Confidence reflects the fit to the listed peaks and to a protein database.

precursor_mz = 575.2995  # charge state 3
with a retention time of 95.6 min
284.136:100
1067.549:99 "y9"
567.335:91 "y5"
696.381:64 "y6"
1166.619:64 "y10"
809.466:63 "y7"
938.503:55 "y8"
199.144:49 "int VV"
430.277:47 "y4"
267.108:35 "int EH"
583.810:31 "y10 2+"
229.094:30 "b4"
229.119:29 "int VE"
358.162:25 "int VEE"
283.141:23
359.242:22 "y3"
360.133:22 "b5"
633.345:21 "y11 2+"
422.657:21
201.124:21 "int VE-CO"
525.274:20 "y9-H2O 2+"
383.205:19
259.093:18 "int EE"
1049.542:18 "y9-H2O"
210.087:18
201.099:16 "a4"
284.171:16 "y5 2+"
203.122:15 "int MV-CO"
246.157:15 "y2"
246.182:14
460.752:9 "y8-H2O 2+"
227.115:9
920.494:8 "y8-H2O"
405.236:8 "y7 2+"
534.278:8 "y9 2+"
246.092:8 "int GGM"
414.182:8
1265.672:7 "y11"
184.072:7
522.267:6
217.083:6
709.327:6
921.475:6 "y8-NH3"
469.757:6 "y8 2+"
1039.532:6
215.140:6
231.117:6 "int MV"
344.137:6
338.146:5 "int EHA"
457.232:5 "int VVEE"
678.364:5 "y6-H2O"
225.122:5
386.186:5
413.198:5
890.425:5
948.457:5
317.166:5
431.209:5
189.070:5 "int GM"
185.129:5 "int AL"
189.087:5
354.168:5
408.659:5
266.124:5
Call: GGGGMVVVEELEHALAR [0.99]
Modified residues: none
Elemental formula: C73H122N22O24S
Mass error: +2.5 ppm
Intensity explained: 76%
Bonds covered: 12 of 16
Order not shown by the fragments: A16-R17

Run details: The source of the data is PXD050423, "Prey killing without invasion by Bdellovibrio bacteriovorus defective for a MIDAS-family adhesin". Recorded for this sample: organism: Escherichia coli prey with Bdellovibrio bacteriovorus predator; strain: B. bacteriovorus HD100 Δbd0875 on E. coli S17-1; material: empty bdelloplasts enriched by Percoll gradient; genotype: predator deletion of bd0875 (MIDAS adhesin). Proteolysis: trypsin. Setup: Q Exactive, HCD.